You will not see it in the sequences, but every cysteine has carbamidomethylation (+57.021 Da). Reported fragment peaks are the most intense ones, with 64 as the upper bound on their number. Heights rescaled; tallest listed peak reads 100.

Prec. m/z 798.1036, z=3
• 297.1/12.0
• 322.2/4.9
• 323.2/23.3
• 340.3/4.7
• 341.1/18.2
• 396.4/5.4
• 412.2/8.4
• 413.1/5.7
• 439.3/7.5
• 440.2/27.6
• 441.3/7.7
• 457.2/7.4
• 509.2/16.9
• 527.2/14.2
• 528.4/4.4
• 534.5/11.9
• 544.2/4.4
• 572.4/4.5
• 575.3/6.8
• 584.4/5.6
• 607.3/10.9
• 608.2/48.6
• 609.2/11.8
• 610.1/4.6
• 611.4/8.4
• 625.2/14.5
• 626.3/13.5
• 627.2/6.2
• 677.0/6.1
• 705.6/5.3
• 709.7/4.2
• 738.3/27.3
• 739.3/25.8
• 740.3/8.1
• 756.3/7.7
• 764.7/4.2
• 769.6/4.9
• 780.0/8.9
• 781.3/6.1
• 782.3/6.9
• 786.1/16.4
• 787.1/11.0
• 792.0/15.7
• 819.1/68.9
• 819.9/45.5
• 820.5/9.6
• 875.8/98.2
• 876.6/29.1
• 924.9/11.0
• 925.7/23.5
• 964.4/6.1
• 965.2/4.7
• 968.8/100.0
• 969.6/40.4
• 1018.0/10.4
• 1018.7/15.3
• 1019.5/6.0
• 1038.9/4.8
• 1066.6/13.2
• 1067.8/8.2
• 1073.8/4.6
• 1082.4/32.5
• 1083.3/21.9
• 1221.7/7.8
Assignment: QTQVSVLPEGGETPLFK[Label:13C(6)]QFFK[Label:13C(6)]
Conf.: confident
Monoisotopic mass: 2391.2877 Da; Precursor error: +0.5 ppm; Matched intensity: 46%; Precursor neutral mass: 2391.289 Da; Order not fixed by the main ion series: Q1-T2, P8-T13, P14-K17, Q18-K21
Annotated peaks:
• 297.1/12.0 = unknown
• 322.2/4.9 = unknown
• 323.2/23.3 = unknown
• 340.3/4.7 = b3-H2O
• 341.1/18.2 = b3-NH3
• 396.4/5.4 = unknown
• 412.2/8.4 = unknown
• 413.1/5.7 = unknown
• 439.3/7.5 = b4-H2O
• 440.2/27.6 = b4-NH3
• 441.3/7.7 = b4-NH3 iso1
• 457.2/7.4 = b4
• 509.2/16.9 = unknown
• 527.2/14.2 = b5-NH3
• 528.4/4.4 = unknown
• 534.5/11.9 = unknown
• 544.2/4.4 = b5
• 572.4/4.5 = unknown
• 575.3/6.8 = y4
• 584.4/5.6 = unknown
• 607.3/10.9 = unknown
• 608.2/48.6 = unknown
• 609.2/11.8 = unknown
• 610.1/4.6 = unknown
• 611.4/8.4 = unknown
• 625.2/14.5 = b6-H2O
• 626.3/13.5 = unknown
• 627.2/6.2 = unknown
• 677.0/6.1 = unknown
• 705.6/5.3 = unknown
• 709.7/4.2 = unknown
• 738.3/27.3 = b7-H2O
• 739.3/25.8 = unknown
• 740.3/8.1 = unknown
• 756.3/7.7 = b7
• 764.7/4.2 = unknown
• 769.6/4.9 = unknown
• 780.0/8.9 = unknown
• 781.3/6.1 = unknown
• 782.3/6.9 = unknown
• 786.1/16.4 = unknown
• 787.1/11.0 = unknown
• 792.0/15.7 = unknown
• 819.1/68.9 = y14++
• 819.9/45.5 = unknown
• 820.5/9.6 = unknown
• 875.8/98.2 = y15++
• 876.6/29.1 = unknown
• 924.9/11.0 = y16++
• 925.7/23.5 = unknown
• 964.4/6.1 = unknown
• 965.2/4.7 = unknown
• 968.8/100.0 = y17++
• 969.6/40.4 = unknown
• 1018.0/10.4 = y18++
• 1018.7/15.3 = unknown
• 1019.5/6.0 = unknown
• 1038.9/4.8 = unknown
• 1066.6/13.2 = y8
• 1067.8/8.2 = unknown
• 1073.8/4.6 = unknown
• 1082.4/32.5 = y19++
• 1083.3/21.9 = unknown
• 1221.7/7.8 = unknown

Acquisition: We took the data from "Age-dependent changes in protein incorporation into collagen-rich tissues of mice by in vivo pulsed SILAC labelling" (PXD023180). Organism of origin: Mus musculus. The sample: treatment: pulsed SILAC heavy lysine diet. The peptides result from digestion with trypsin. Precursors were fragmented using CID. Fragments were measured at unit resolution, so match them within 0.5 m/z.